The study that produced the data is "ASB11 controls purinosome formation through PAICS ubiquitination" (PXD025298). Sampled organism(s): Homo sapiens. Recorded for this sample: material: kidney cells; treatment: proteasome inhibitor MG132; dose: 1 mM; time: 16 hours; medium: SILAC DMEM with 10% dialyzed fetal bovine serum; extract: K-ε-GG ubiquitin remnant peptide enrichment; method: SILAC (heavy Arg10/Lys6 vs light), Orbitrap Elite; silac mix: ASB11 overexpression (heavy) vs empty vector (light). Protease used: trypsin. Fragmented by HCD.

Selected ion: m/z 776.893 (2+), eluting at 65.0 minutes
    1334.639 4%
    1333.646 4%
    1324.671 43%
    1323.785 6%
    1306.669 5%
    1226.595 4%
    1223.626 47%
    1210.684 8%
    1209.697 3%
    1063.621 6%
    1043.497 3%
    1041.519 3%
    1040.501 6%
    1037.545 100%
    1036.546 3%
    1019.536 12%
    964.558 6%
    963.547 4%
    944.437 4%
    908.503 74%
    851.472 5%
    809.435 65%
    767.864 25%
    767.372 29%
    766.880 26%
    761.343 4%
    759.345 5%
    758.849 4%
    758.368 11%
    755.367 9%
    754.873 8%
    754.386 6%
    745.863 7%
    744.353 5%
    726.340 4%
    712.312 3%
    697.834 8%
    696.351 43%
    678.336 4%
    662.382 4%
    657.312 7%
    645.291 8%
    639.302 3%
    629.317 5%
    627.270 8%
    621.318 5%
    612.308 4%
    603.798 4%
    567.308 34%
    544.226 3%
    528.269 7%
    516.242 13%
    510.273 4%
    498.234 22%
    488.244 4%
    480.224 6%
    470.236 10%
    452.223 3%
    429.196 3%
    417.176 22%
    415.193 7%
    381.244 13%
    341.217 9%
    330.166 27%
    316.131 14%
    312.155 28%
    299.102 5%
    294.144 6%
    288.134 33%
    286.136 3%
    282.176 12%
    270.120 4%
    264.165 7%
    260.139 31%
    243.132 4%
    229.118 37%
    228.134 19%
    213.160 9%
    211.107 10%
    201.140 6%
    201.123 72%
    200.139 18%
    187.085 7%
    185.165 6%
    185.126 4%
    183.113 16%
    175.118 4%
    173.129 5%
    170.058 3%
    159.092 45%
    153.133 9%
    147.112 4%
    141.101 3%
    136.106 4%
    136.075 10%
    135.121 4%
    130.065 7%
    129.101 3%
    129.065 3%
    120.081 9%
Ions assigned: y1 at 153.133, y2 at 282.176, y3 at 381.244, y5 at 567.308, y6 at 696.351, y7 at 809.435, y8 at 908.503, y9 at 1037.545, y10 at 1223.626, y11 at 1324.671, b2 at 229.118, b3 at 330.166, b4 at 516.242, b5 at 645.291, b6 at 744.353, b9 at 1043.497, y1-H2O at 135.121, y1-NH3 at 136.106, y2-H2O at 264.165, y6-H2O at 678.336, y9-H2O at 1019.536, y10-NH3^2+ at 603.798, y11-H2O at 1306.669, b2-H2O at 211.107, b3-H2O at 312.155, b4-H2O at 498.234, b6-H2O at 726.340, a2 at 201.123, a4 at 488.244, internal-VL-CO at 185.165, internal-VL at 213.160, internal-LE at 243.132, internal-TW-CO at 260.139, internal-TW-H2O at 270.120, internal-GEV at 286.136, internal-TW at 288.134, internal-WE at 316.131, internal-WEV at 415.193, internal-TWE at 417.176, internal-LEGE at 429.196, imm W at 159.092
Possible peptides:
1. EVTWEVLEGEVEK[+6.0201], 99%
Modified residues: a heavy SILAC label on K13
Calculated monoisotopic mass: 1551.7764 Da
Matched intensity: 68%
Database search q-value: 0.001
Source protein: Lupus La protein (SSB, P05455)
Position in protein: 300-312
Species: Homo sapiens
Observed mass: 1551.771 Da